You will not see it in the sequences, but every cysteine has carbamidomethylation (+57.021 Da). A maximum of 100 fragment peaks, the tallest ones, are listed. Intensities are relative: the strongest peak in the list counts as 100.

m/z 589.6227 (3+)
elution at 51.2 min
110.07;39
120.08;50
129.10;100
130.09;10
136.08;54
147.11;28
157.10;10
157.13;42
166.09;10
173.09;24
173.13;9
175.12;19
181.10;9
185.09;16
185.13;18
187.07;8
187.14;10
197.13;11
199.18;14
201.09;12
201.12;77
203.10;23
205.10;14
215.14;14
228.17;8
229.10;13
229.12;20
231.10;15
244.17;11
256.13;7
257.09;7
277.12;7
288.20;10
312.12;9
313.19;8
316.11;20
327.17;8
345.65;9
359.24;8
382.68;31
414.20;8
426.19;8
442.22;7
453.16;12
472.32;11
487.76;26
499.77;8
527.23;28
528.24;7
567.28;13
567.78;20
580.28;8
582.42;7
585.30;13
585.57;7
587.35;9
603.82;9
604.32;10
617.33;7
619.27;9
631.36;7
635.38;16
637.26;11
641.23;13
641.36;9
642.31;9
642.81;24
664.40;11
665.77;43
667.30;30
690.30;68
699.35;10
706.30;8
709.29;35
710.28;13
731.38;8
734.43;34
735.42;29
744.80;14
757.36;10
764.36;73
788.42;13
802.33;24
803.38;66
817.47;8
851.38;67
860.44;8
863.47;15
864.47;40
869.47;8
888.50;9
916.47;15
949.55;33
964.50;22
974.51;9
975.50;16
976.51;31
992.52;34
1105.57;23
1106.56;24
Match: HGQGFYLISPSEFER
Confidence in the match: 99%
Alternative assignments: none in contention
Modifications: none | Formula: C81H115N21O24 | Monoisotopic mass: 1765.8424 Da | Precursor mass error: +2.2 ppm | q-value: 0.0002 | Protein match: Lethal(2) giant larvae protein homolog 1 (LLGL1, Q15334) | Position in protein: 920-934 | Protein's organism: Homo sapiens
What each peak is: 764.36 y6, 690.30 b6, 851.38 y7, 803.38 b7, 136.08 Imm-Y, 120.08 Imm-F, 110.07 Imm-H, 382.68 y6 2+, 667.30 y5, 527.23 b5, 175.12 y1, 916.47 b8, 345.65 b6 2+, 580.28 y4, 426.19 y7 2+

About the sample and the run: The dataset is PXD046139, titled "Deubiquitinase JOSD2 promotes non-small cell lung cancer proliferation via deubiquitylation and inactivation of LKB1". Species: Homo sapiens. Experimental condition: material: cell lysate affinity pull-down. Cleavage enzyme: trypsin. Run on Q Exactive Plus, fragmented with HCD.